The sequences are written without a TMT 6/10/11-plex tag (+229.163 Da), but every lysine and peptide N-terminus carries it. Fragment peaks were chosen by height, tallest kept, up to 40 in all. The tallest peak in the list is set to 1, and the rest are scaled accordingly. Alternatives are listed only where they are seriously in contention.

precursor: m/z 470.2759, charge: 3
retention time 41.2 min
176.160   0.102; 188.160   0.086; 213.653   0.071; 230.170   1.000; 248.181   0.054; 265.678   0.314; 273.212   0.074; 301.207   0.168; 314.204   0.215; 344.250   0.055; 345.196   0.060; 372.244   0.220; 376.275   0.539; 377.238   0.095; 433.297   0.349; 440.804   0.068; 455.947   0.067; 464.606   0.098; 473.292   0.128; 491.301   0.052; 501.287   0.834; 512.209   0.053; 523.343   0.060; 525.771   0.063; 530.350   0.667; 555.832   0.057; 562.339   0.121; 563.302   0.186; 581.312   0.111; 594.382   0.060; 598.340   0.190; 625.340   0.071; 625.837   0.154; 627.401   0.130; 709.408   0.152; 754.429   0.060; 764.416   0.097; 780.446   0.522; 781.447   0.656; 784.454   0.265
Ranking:
#1 AAEPPSPPGK (prob. 0.99)
Mods: only the fixed ones; Calculated monoisotopic mass: 1407.8128 Da; Error: -4.9 ppm; Explained intensity: 61%; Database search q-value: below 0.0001; Protein: Titin (TTN, A0A5F5PKC5); Measured neutral mass: 1407.806 Da
Identified fragments: 230.170 is tag ion | 265.678 is y3++ | 273.212 is a1 | 301.207 is b1 | 314.204 is y4++ | 344.250 is a2 | 372.244 is b2 | 376.275 is y1 | 433.297 is y2 | 464.606 is parent-NH3+++ | 473.292 is a3 | 501.287 is b3 | 530.350 is y3 | 598.340 is b4 | 627.401 is y4 | 764.416 is b6-H2O

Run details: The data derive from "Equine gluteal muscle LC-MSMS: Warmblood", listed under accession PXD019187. The sample analysed here came from Equus caballus. Sample details: strain: Warmblood; material: gluteus medius muscle; mixed groups: myofibrillar myopathy and control horses in one TMT10 set; extract: RIPA buffer protein extract, tryptic peptides. The proteins were cleaved with trypsin. Data acquired on Q Exactive HF.